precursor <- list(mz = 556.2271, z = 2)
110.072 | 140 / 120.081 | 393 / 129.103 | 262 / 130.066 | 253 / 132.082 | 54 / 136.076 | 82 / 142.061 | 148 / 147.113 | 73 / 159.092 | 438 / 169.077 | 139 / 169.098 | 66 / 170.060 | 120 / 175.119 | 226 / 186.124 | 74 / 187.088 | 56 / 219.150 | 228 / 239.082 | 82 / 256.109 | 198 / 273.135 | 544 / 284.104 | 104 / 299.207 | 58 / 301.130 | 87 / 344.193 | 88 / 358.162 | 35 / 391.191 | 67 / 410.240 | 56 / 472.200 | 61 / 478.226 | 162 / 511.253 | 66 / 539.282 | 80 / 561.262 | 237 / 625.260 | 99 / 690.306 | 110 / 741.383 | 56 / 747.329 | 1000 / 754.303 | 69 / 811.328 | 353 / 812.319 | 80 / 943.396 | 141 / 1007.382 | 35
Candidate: NWGEM(ox)SSER - confident, 99%
Modified residues: oxidation on M5 | Elemental formula: C44H66N14O18S | Calculated mass: 1110.4400 Da | Error: -0.3 ppm | Share of listed intensity explained: 53% | Cleavages seen: 6 of 8 | Species: Neurospora crassa | Order not fixed by the main ion series: N1-W2, S7-E8
Interpreted peaks:
110.072 | 140 n/a / 120.081 | 393 n/a / 129.103 | 262 n/a / 130.066 | 253 n/a / 132.082 | 54 n/a / 136.076 | 82 n/a / 142.061 | 148 n/a / 147.113 | 73 n/a / 159.092 | 438 imm W / 169.077 | 139 n/a / 169.098 | 66 n/a / 170.060 | 120 n/a / 175.119 | 226 y1 / 186.124 | 74 n/a / 187.088 | 56 n/a / 219.150 | 228 n/a / 239.082 | 82 n/a / 256.109 | 198 n/a / 273.135 | 544 a2 / 284.104 | 104 b2-17 / 299.207 | 58 n/a / 301.130 | 87 b2 / 344.193 | 88 n/a / 358.162 | 35 n/a / 391.191 | 67 y3 / 410.240 | 56 n/a / 472.200 | 61 n/a / 478.226 | 162 y4 / 511.253 | 66 n/a / 539.282 | 80 n/a / 561.262 | 237 y5-64 / 625.260 | 99 y5 / 690.306 | 110 y6-64 / 741.383 | 56 n/a / 747.329 | 1000 y7-64 / 754.303 | 69 y6 / 811.328 | 353 y7 / 812.319 | 80 n/a / 943.396 | 141 n/a / 1007.382 | 35 n/a

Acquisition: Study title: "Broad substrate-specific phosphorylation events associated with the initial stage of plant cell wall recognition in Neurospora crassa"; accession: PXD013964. The sample comes from Neurospora crassa. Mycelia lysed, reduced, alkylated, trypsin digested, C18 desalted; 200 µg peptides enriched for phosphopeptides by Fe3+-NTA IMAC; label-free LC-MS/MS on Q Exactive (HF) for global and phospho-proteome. The sample: strain: FGSC 2489; genotype: wild type; medium: Vogel's salts, pre-grown on 2% sucrose; treatment: cellobiose; dose: 0.5%; time: 2 minute. Protease used: trypsin.